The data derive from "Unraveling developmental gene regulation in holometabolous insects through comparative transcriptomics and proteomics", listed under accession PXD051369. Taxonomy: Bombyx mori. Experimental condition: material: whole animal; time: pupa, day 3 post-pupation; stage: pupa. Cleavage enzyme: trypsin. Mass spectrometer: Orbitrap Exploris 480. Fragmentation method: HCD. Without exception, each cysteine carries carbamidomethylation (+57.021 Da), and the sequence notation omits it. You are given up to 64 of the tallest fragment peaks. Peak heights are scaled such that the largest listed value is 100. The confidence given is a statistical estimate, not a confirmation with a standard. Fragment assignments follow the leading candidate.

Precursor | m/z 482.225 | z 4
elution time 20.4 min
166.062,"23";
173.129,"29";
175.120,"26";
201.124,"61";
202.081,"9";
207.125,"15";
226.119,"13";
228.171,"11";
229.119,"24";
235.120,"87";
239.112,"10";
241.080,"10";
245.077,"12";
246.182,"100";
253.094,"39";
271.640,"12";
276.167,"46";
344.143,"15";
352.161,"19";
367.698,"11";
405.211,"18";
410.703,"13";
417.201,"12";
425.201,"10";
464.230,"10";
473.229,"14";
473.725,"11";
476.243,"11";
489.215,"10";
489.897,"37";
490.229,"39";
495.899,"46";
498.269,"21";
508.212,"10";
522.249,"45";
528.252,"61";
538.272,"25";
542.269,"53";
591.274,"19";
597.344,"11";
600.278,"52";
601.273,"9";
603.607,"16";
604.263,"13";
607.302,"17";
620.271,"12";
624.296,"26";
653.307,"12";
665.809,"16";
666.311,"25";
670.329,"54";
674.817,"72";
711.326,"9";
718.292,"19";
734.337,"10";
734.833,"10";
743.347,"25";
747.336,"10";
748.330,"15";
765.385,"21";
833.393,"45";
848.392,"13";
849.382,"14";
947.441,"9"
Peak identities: 175.120 y1 +R, 276.167 y2 +T, 405.211 y3 +E, 542.269 y4 +H, 271.640 y4²⁺, 670.329 y5 +Q, 833.393 y6 +Y, 417.201 y6²⁺, 538.272 y8²⁺ +NK, 624.296 y10²⁺ +GD, 674.817 y11²⁺ +T, 743.347 y12²⁺ +H, 495.899 y12³⁺, 528.252 y13³⁺ +P, 849.382 y14²⁺ +D, 425.201 y14⁴⁺, 229.119 b2 +VE, 344.143 b3 +D, 653.307 y5-NH3, 665.809 y11-H2O²⁺, 666.311 y11-NH3²⁺, 734.337 y12-H2O²⁺, 734.833 y12-NH3²⁺, 620.271 b11-NH3²⁺, 201.124 a2, 207.125 PH-CO internal, 235.120 PH internal, 245.077 ED internal
First choice: VEDPHTGDNKYQHETR
Match probability: 99%
Formula: C80H120N26O30 | Share of listed intensity explained: 54% | Cleavages seen: 12 of 15 | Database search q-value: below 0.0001 | Order not shown by the fragments: V1-E2, G7-D8, N9-K10